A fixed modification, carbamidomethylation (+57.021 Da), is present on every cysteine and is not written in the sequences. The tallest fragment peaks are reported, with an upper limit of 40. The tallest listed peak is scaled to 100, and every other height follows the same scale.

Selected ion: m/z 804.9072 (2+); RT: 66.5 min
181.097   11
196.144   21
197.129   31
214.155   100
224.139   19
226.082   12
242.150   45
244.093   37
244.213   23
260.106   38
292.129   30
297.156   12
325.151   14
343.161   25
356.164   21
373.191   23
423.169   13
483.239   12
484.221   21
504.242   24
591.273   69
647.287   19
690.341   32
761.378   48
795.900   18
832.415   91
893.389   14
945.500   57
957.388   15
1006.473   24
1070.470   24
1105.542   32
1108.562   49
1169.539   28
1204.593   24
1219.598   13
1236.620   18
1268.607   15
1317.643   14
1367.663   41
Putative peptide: QIMQYIAAVSGGNEK
Posterior probability: 0.99
Modified residues: none; Share of listed intensity explained: 67%; Bonds covered: 9 of 14; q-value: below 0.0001; Protein's organism: Entamoeba histolytica
Matched peaks:
181.097   11 "none"
196.144   21 "none"
197.129   31 "none"
214.155   100 "a2"
224.139   19 "b2-H2O"
226.082   12 "none"
242.150   45 "b2"
244.093   37 "none"
244.213   23 "none"
260.106   38 "MQ internal"
292.129   30 "QY internal"
297.156   12 "none"
325.151   14 "none"
343.161   25 "none"
356.164   21 "b3-NH3"
373.191   23 "b3"
423.169   13 "MQY internal"
483.239   12 "b4-H2O"
484.221   21 "b4-NH3"
504.242   24 "y5"
591.273   69 "y6"
647.287   19 "b5-NH3"
690.341   32 "y7"
761.378   48 "y8"
795.900   18 "precursor-H2O^2"
832.415   91 "y9"
893.389   14 "none"
945.500   57 "y10"
957.388   15 "none"
1006.473   24 "none"
1070.470   24 "none"
1105.542   32 "none"
1108.562   49 "y11"
1169.539   28 "none"
1204.593   24 "none"
1219.598   13 "none"
1236.620   18 "y12"
1268.607   15 "none"
1317.643   14 "none"
1367.663   41 "y13"
Apparently also in the isolation window: ENVVVIDM(ox)WYGNR, 2+, precursor 805.89. Ions: b2 244.093, b3 343.161, y7 957.388, y8 1070.470, y9 1169.539, y10 1268.607

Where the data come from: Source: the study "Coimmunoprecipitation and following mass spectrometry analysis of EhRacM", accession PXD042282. The sample material stems from Entamoeba histolytica HM-1:IMSS. Experimental condition: strain: HM-1:IMSS; material: trophozoites; genotype: empty vector (pEhEx-HA mock); treatment: DSP crosslinking; medium: BIS medium; extract: anti-HA co-immunoprecipitation eluate. Digestion of the proteins employed trypsin. Instrument = Orbitrap Fusion Lumos.